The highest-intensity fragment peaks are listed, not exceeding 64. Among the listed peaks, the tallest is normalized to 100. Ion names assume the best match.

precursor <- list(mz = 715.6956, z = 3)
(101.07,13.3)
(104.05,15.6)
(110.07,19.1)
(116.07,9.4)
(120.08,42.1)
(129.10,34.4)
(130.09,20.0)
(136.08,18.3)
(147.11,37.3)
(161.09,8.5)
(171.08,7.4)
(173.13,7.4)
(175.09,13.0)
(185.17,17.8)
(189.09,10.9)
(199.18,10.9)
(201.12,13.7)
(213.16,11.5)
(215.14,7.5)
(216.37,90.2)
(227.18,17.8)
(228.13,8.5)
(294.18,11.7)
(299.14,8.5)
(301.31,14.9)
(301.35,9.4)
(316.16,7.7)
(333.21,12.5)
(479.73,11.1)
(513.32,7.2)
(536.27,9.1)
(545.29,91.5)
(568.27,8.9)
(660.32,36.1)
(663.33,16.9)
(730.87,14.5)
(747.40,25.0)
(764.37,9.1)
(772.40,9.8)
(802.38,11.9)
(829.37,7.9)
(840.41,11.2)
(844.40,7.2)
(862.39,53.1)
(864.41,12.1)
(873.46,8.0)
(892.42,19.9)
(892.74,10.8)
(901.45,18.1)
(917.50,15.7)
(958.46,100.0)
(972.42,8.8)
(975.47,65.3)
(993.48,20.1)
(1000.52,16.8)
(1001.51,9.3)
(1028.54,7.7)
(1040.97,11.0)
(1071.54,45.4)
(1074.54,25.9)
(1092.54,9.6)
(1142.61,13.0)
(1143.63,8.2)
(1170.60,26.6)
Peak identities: y1-H2O (129.10); y1-NH3 (130.09); y1 (147.11); internal IS-CO (173.13); internal LV-CO (185.17); internal IS (201.12); internal LV (213.16); internal IW[+15.9949] (316.16); y3 (333.21); b10^2 (479.73); b5 (513.32); b11^2 (536.27); y5 (545.29); y6 (660.32); b8 (772.40); y7 (862.39); b10 (958.46); y8 (975.47); b11 (1071.54); y9 (1074.54); a12 (1142.61); b12 (1170.60)
Leading candidate: GRISVGSDADLVIW[+15.9949]DPDSVK (good)
Modifications: oxidation on W14; Calculated mass: 2144.0750 Da; Precursor mass error: -4.7 ppm; Cleavages seen: 10 of 19; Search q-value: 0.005; Protein: Dihydropyrimidinase-related protein 2 (Dpysl2, O08553); Position in protein: 399-418; Protein's organism: Mus musculus

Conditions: The biological source of the sample is Mus musculus. Sample details: strain: C57BL/10J; extract: SDS lysate, MED FASP LysC and trypsin digest. The protease here was trypsin. Setup: Q Exactive HF, HCD.